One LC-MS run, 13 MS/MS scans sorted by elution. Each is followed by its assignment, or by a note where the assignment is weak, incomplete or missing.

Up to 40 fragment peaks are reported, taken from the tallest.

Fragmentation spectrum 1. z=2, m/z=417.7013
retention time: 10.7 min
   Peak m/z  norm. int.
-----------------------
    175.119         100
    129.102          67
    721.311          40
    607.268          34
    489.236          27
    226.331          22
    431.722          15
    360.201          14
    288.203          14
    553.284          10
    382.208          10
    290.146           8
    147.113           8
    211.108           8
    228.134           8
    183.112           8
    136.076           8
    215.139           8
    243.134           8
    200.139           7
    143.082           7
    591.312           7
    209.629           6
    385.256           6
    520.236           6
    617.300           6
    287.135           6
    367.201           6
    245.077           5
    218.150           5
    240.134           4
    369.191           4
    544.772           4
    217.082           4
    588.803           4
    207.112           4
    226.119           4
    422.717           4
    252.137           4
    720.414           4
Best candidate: INSTEDR
Probability: 95%
Cleavages seen: 5 of 6
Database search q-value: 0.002
Organism: Rattus norvegicus
Neutral mass: 833.388 Da
Order not fixed by the main ion series: T4-E5
Fragment matches:
- y1, 175.12
- a2, 200.14
- b2-NH3, 211.11
- int(ED-CO), 217.08
- b2, 228.13
- int(ED), 245.08
- y2, 290.15
- y4, 520.24
- y5, 607.27
- y6, 721.31

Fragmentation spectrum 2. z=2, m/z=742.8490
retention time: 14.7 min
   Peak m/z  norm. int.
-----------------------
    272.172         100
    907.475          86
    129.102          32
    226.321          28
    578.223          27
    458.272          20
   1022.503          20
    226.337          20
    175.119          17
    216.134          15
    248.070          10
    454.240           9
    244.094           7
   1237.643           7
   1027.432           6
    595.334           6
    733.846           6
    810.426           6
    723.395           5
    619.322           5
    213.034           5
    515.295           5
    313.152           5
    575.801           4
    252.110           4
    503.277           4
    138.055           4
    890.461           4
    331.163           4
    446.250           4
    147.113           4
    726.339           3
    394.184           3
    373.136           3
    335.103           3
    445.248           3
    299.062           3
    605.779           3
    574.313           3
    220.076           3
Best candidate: SC[+57.0215]SKDPSGAHPSVR
Probability: 99%
Cleavages seen: 9 of 13
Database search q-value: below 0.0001
Organism: Rattus norvegicus
Neutral mass: 1483.683 Da
Order not fixed by the main ion series: S1-C2, G8-A9, P11-V13
Fragment matches:
- y1, 175.12
- int(SK), 216.13
- a2, 220.08
- b2, 248.07
- int(PSGA), 313.15
- int(SKD), 331.16
- b3, 335.10
- y9^2, 454.24
- y4, 458.27
- y11^2, 575.80
- b5, 578.22
- y5, 595.33
- y12^2, 619.32
- y7, 723.40
- parent-H2O^2, 733.85
- y8, 810.43
- y9-NH3, 890.46
- y9, 907.48
- y10, 1022.50
- b10, 1027.43
- y12, 1237.64

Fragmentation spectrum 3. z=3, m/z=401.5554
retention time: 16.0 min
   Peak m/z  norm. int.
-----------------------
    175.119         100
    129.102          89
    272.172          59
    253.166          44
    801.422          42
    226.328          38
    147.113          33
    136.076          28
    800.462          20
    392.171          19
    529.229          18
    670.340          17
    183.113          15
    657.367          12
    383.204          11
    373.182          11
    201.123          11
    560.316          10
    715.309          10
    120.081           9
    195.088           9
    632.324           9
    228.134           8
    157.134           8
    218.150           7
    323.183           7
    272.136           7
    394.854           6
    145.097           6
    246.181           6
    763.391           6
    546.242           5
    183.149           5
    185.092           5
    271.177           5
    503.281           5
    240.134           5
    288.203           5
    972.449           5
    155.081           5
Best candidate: HGKPISSSYVK
Probability: 99%
Cleavages seen: 5 of 10
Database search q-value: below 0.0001
Organism: Rattus norvegicus
Neutral mass: 1201.644 Da
Order not fixed by the main ion series: H1-G2, P4-I5, S6-Y9
Fragment matches:
- y1-H2O, 129.10
- Y immonium, 136.08
- y1, 147.11
- b2, 195.09
- y2, 246.18
- b3, 323.18
- y6, 670.34

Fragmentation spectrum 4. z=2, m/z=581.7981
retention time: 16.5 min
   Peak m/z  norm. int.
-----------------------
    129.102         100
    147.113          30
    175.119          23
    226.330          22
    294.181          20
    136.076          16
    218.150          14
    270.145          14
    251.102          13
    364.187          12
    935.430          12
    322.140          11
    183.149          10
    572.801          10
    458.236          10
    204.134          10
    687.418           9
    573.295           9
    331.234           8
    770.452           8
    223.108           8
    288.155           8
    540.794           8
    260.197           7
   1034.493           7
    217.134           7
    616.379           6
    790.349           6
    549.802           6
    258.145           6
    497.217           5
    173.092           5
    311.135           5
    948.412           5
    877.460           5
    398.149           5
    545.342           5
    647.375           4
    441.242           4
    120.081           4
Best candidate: KVMEHVYEK
Probability: 85%
Other contenders: EAQM[+15.9949]AAKLER 10%
The evidence is split between these peptides.
Cleavages seen: 3 of 8
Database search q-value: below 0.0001
Organism: Rattus norvegicus
Neutral mass: 1161.582 Da
Order not fixed by the main ion series: M3-E8
Fragment matches (top candidate):
- y1-H2O, 129.10
- Y immonium, 136.08
- y1, 147.11
- y2-H2O, 258.15
- parent-H2O^2, 572.80
- parent-NH3^2, 573.30
- y7, 935.43
- y8, 1034.49

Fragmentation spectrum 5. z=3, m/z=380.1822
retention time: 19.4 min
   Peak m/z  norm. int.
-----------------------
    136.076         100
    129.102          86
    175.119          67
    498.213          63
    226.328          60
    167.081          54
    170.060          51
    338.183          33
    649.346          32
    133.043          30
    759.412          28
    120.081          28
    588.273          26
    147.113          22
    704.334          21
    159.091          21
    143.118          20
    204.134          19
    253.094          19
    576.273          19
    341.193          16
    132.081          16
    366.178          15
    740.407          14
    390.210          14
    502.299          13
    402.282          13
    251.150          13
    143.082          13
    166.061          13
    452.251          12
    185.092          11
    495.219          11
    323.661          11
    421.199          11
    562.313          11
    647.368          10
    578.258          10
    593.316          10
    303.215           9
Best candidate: HDLETAMHGK
Probability: 90%
Cleavages seen: 6 of 9
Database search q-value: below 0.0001
Organism: Rattus norvegicus
Neutral mass: 1137.525 Da
Order not fixed by the main ion series: H1-D2, T5-M7
Fragment matches:
- y1-H2O, 129.10
- y1, 147.11
- y2, 204.13
- b2, 253.09
- a3, 338.18
- y3, 341.19
- b3, 366.18
- b4, 495.22
- b5-H2O, 578.26

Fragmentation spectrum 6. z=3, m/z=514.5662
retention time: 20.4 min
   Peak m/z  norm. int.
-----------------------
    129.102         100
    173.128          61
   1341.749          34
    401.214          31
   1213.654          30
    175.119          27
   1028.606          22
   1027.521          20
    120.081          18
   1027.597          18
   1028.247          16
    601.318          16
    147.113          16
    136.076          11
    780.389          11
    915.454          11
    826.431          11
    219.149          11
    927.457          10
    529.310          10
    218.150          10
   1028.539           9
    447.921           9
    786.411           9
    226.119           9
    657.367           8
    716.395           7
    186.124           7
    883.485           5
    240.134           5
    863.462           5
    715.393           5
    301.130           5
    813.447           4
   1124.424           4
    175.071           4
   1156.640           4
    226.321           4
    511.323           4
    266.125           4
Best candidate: SLHQVEMSHC[+57.0215]DAK
Probability: 60%
Neutral mass: 1540.677 Da
Fragment matches:
- y1-H2O, 129.10
- y1, 147.11
- a2, 173.13
- y2, 218.15
Looks chimeric with: SLKGKLEEQKPER (3+, m/z 514.63): y1 175.12, y3 401.21, y4 529.31, y5 657.37, y6 786.41, y7 915.45, y8 1028.54, y9 1156.64, y10 1213.65, y11 1341.75

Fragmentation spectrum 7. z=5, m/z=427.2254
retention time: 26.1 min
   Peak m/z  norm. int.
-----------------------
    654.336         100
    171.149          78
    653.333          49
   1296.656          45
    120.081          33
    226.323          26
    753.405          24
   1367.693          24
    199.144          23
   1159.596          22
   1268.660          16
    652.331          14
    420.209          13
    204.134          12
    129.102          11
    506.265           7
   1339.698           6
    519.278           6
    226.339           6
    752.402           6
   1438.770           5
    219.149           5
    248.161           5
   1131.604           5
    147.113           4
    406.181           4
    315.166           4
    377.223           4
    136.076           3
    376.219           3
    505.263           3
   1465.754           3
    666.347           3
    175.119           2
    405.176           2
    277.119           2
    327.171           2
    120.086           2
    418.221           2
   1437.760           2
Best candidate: ERPHEGTRPVHAVFVSEGK
Probability: 90%
Cleavages seen: 8 of 18
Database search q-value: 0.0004
Organism: Rattus norvegicus
Neutral mass: 2131.091 Da
Order not fixed by the main ion series: E1-V10, S16-E17
Fragment matches:
- F immonium, 120.08
- y1-H2O, 129.10
- y1, 147.11
- y2, 204.13
- y3-H2O, 315.17
- y4, 420.21
- y5, 519.28
- y6, 666.35
- a10, 1131.60
- b10, 1159.60
- a11, 1268.66
- b11, 1296.66
- a12, 1339.70
- b12, 1367.69

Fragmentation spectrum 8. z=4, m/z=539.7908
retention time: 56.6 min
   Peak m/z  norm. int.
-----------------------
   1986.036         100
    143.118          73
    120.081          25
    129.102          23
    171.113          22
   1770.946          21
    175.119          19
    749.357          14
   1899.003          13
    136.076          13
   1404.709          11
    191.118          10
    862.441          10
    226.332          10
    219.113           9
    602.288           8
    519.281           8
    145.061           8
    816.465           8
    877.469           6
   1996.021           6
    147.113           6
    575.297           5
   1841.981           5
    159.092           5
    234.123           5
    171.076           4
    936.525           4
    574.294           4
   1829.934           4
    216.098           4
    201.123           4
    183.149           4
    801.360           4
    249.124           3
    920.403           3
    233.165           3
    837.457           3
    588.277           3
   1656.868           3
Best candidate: AVSGAPLRPGTVLGTMEMGRR
Probability: 90%
Cleavages seen: 9 of 20
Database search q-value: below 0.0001
Organism: Rattus norvegicus
Neutral mass: 2155.134 Da
Order not fixed by the main ion series: A1-V2, L7-R8, P9-T11, V12-E17, M18-R20
Fragment matches:
- a2, 143.12
- int(SG), 145.06
- b2, 171.11
- y1, 175.12
- int(TV), 201.12
- int(SGA), 216.10
- y4, 519.28
- y10^2, 575.30
- y15^2, 837.46
- y16-NH3^2, 877.47
- y8-NH3, 920.40
- y13, 1404.71
- y15-NH3, 1656.87
- y16, 1770.95
- y17, 1841.98
- y18, 1899.00
- y19, 1986.04

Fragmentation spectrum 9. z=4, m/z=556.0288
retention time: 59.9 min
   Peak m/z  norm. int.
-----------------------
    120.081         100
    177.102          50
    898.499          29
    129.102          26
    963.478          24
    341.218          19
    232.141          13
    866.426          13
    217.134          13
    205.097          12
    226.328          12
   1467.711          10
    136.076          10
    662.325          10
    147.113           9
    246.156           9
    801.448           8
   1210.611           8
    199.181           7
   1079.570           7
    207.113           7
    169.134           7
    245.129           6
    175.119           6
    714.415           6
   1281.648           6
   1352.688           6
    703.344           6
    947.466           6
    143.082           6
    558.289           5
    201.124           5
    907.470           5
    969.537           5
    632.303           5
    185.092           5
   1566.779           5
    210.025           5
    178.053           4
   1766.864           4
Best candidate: GFGDPFSGKDPFAPSSSAKPPK
Probability: 90%
Cleavages seen: 7 of 21
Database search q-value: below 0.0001
Organism: Rattus norvegicus
Neutral mass: 2220.086 Da
Order not fixed by the main ion series: G1-F2, G3-F12, S16-K19
Fragment matches:
- F immonium, 120.08
- y1-H2O, 129.10
- y1, 147.11
- a2, 177.10
- int(PS), 185.09
- b2, 205.10
- int(PF-CO), 217.13
- int(PF), 245.13
- y3, 341.22
- int(PSSSAK), 558.29
- int(PFSGKD), 632.30
- y7, 714.42
- y8, 801.45
- y9, 898.50
- y10, 969.54

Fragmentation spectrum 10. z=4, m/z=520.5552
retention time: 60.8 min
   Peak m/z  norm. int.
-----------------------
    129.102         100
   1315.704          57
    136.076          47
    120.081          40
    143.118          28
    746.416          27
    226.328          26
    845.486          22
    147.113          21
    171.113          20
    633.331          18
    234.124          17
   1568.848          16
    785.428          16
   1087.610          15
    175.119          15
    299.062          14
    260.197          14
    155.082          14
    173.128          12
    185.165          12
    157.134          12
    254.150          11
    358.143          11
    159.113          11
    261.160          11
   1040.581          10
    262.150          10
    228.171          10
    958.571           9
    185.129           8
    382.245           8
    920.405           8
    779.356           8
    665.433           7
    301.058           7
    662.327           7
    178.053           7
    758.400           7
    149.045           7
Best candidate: VAIVKPGVPMEIVLNKESR
Probability: 99%
Cleavages seen: 11 of 18
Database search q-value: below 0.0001
Organism: Rattus norvegicus
Neutral mass: 2078.192 Da
Order not fixed by the main ion series: V1-A2, I3-K5, P6-G7, P9-M10, N15-E17
Fragment matches:
- a2, 143.12
- b2, 171.11
- y1, 175.12
- int(PGV), 254.15
- y2, 262.15
- int(PME), 358.14
- int(VKPG), 382.25
- y5, 633.33
- b7, 665.43
- y6, 746.42
- y7, 845.49
- y8, 958.57
- y9, 1087.61
- y11, 1315.70
- y14, 1568.85

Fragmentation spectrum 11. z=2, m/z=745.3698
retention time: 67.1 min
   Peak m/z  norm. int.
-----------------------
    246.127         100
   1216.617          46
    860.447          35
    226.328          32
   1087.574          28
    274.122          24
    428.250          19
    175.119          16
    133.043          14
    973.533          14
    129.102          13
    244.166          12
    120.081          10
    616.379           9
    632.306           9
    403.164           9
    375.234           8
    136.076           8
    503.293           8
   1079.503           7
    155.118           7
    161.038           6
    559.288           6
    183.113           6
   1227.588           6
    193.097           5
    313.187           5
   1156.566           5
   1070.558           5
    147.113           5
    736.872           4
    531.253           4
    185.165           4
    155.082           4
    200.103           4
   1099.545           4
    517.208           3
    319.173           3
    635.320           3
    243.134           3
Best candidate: C[+57.0215]IENLDELQSLR
Probability: 99%
Cleavages seen: 8 of 11
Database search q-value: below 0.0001
Neutral mass: 1488.725 Da
Order not fixed by the main ion series: C1-I2, D6-E7, S10-L11
Fragment matches:
- a1, 133.04
- y1, 175.12
- int(IE), 243.13
- a2, 246.13
- b2, 274.12
- y3, 375.23
- b3, 403.16
- y4, 503.29
- b4, 517.21
- y5, 616.38
- y7, 860.45
- y8, 973.53
- y9, 1087.57
- y10, 1216.62

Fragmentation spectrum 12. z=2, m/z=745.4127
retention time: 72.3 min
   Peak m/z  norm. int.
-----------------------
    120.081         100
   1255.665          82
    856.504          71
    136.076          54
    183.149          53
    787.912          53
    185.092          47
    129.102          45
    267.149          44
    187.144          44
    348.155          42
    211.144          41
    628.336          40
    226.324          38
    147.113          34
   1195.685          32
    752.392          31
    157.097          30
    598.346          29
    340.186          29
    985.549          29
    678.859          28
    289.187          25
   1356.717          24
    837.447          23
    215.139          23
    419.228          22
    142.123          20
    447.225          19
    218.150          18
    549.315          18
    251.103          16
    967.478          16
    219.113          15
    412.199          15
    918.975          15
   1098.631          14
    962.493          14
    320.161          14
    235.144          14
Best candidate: FFPLEPWQIGKK
Probability: 90%
Cleavages seen: 5 of 11
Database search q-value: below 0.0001
Organism: Rattus norvegicus
Neutral mass: 1488.811 Da
Order not fixed by the main ion series: P6-K11
Fragment matches:
- F immonium, 120.08
- y1-H2O, 129.10
- y1, 147.11
- a2, 267.15
- int(PLE), 340.19
- int(PWQ), 412.20
- y10^2, 598.35
- y7, 856.50
- y8, 985.55
- y9, 1098.63
- y10, 1195.69

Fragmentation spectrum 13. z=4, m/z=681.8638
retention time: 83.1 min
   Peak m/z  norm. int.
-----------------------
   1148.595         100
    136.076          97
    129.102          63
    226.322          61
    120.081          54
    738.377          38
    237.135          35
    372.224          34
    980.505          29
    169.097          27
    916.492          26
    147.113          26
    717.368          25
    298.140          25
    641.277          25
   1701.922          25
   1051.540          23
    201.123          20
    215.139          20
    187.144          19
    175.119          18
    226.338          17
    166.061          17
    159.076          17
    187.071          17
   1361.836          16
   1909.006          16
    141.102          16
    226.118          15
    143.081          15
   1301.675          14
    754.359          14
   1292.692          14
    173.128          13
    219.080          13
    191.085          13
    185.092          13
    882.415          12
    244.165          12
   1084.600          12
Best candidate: VHITHEVSSLDTLHALIAHMFPQK
Probability: 90%
Cleavages seen: 7 of 23
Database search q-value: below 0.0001
Neutral mass: 2723.426 Da
Order not fixed by the main ion series: V1-H2, I3-E6, S8-L13, H14-A15, L16-F21, P22-Q23
Fragment matches:
- F immonium, 120.08
- y1-H2O, 129.10
- y1, 147.11
- b2, 237.14
- y3, 372.22
- b6, 717.37
- y9, 1084.60
- y11, 1292.69
- y17, 1909.01

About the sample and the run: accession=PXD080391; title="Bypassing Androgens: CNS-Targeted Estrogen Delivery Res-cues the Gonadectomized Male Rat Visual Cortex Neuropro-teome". This sample is of Rattus norvegicus origin. Sample conditions: strain: Brown Norway; material: visual cortex; treatment: orchiectomy. Proteins were subjected to digestion with trypsin. Acquisition instrument: Orbitrap Exploris 480.